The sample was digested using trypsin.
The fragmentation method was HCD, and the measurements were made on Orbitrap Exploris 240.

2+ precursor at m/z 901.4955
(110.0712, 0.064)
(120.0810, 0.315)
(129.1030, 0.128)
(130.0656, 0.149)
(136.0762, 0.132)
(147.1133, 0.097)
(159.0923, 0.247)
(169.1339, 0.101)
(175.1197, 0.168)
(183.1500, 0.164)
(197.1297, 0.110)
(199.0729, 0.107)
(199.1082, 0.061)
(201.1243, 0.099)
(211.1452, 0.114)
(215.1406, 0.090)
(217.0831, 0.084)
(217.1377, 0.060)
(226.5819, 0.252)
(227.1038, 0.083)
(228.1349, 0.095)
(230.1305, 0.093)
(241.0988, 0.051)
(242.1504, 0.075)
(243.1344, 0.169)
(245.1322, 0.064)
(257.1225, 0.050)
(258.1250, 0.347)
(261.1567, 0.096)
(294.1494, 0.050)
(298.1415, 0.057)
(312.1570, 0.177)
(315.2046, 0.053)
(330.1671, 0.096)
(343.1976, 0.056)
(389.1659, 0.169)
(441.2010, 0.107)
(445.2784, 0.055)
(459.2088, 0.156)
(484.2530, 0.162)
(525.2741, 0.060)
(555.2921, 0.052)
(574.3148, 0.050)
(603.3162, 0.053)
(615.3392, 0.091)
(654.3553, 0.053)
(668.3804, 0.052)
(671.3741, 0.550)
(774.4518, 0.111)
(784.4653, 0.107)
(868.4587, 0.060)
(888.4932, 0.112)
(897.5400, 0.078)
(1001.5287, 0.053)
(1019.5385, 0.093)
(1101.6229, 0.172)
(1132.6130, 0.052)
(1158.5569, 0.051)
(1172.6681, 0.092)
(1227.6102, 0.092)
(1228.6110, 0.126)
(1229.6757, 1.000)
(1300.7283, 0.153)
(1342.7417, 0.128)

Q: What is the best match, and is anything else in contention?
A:
#1 WAMLGAAGFIIPEALNK (prob. 0.99)

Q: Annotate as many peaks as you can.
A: [(671.3741, "y6"), (258.1250, "b2"), (120.0810, "F immonium"), (159.0923, "W immonium"), (1101.6229, "y10"), (389.1659, "b3"), (1300.7283, "y13"), (129.1030, "y1-H2O"), (784.4653, "y7"), (147.1133, "y1"), (261.1567, "y2"), (230.1305, "a2"), (1172.6681, "y11"), (897.5400, "y8"), (242.1504, "internal LGA"), (298.1415, "internal PEA"), (445.2784, "y4"), (654.3553, "y6-NH3"), (574.3148, "y5")]

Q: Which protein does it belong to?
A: Chlorophyll a-b binding protein CP26, chloroplastic (LHCB5, Q9XF89), residues 120 to 136 (not unique: other genes encoding it, 2).

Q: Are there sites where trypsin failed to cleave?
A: It has none.

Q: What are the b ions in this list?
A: b2 and b3.